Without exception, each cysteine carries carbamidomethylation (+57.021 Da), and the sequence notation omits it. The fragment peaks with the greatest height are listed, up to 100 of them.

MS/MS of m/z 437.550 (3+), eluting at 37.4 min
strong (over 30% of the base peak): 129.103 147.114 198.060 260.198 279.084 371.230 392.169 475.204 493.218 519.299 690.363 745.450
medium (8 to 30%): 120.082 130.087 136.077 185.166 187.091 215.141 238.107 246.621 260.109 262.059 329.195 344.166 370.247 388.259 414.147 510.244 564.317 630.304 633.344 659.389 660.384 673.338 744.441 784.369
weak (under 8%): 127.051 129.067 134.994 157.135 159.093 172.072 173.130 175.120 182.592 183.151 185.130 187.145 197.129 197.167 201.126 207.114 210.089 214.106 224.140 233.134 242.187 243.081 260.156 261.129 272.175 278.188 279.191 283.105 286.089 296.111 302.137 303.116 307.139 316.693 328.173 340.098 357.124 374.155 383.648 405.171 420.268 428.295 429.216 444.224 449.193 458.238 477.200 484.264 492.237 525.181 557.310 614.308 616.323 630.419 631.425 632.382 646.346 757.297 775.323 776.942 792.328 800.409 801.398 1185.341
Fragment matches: 147.114 y1+, 260.198 y2+, 388.259 y3+, 519.299 y4+, 260.156 y4++, 633.344 y5+, 690.363 y6+, 279.084 b2+, 392.169 b3+, 493.218 b4+, 129.103 y1-H2O+, 130.087 y1-NH3+, 242.187 y2-H2O+, 370.247 y3-H2O+, 371.230 y3-NH3+, 673.338 y6-NH3+, 801.398 y7-NH3+, 328.173 b3-CH4SO+, 374.155 b3-H2O+, 429.216 b4-CH4SO+, 475.204 b4-H2O+, 172.072 GN internal, 187.145 IT-CO internal, 197.129 IT-H2O internal, 215.141 IT internal, 233.134 M(ox)I-CO internal, 260.109 MQ internal, 261.129 M(ox)I internal, 303.116 GNM internal
Proposed sequence: MM(ox)ITQGNMQLK
Estimated probability: 55%
Competing matches: M(ox)MITQGNMQLK (confidence 45%)
Localization is not certain.
From protein: LYR motif-containing protein 2 (LYRM2, Q9NU23)
Location: 67-77
Taxon: Homo sapiens
Precursor neutral mass: 1309.628 Da

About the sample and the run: The origin of the sample is Homo sapiens. Proteins were digested with trypsin. Note that fragmentation was by HCD.